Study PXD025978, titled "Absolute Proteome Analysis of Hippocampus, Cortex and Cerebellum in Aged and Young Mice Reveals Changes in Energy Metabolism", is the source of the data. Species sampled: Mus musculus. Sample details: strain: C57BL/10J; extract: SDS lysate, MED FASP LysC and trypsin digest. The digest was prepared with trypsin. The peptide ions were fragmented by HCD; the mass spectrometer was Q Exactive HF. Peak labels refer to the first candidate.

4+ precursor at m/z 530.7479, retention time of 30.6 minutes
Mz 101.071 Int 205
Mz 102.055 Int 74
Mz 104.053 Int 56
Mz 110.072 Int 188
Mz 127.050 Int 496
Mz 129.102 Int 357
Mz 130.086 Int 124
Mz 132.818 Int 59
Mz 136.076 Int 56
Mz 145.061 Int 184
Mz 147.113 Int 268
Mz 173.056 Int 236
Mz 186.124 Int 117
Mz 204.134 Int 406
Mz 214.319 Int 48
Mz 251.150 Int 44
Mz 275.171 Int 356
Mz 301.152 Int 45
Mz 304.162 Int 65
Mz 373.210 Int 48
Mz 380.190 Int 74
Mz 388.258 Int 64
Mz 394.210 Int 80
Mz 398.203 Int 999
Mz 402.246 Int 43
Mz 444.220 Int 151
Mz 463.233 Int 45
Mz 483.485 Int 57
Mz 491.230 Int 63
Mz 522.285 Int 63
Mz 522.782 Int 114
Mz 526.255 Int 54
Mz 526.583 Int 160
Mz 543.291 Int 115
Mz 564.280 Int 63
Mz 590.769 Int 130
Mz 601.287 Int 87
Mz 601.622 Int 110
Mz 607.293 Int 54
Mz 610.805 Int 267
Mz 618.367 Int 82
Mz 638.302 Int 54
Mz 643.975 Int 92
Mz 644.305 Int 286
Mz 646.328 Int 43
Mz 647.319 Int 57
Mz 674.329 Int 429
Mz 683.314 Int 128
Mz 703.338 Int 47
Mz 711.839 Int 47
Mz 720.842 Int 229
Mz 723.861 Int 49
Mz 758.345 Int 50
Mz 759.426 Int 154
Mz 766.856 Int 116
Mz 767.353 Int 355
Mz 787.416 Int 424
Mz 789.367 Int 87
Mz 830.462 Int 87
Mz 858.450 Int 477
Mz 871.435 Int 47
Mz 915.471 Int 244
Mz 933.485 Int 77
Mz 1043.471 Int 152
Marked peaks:
mz,ion
398.20,y4
204.13,y2
129.10,y1-18
147.11,y1
173.06,b2
720.84,y13^2
101.07,Q immonium
110.07,H immonium
145.06,a2
526.58,y14^3
130.09,y1-17
186.12,y2-18
789.37,y14^2
102.06,E immonium
564.28,y15^3
607.29,y16^3
711.84,y13-18^2
301.15,y3
Interpretation: GDQELHGDQTRIQEDPN[-17.0265]GK
Match confidence: favoured, 75%